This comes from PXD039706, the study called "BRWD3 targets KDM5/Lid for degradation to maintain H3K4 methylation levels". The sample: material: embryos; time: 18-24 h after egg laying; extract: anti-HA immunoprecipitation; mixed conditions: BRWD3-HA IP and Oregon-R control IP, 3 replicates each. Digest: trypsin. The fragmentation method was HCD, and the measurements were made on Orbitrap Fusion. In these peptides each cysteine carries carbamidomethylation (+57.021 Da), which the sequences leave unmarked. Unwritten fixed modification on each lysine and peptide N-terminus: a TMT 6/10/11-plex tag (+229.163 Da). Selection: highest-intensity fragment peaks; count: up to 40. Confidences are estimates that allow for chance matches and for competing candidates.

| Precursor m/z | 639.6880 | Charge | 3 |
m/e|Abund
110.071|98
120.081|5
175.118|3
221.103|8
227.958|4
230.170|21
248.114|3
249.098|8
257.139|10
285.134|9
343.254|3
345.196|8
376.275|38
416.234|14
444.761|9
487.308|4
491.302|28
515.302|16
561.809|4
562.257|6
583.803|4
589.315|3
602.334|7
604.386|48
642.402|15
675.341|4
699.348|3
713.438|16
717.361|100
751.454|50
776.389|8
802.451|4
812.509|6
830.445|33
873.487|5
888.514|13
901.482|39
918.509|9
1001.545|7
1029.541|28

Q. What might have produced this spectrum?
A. DAVSDLAQHFLDK - 99%

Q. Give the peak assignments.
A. 717.36 b5, 110.07 imm H, 751.45 y4, 604.39 y3, 901.48 b7, 376.28 y1, 830.45 b6, 1029.54 b8, 491.30 y2, 230.17 tag ion, 515.30 b3, 416.23 b2, 888.51 y5, 257.14 internal HF-CO, 285.13 internal HF, 444.76 y5^2, 345.20 b1, 602.33 b4, 1001.55 a8, 120.08 imm F, 873.49 a7, 583.80 b9^2, 487.31 a3, 802.45 a6, 699.35 b5-H2O

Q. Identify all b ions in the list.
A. b1, b2, b3, b4, b5, b6, b7, b8 and b9.

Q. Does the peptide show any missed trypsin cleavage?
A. No missed cleavages.

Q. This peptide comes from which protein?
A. T-complex protein 1 subunit delta (CCT4, Q9VK69), residues 301 to 313.

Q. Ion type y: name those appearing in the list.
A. y1, y2, y3, y4 and y5.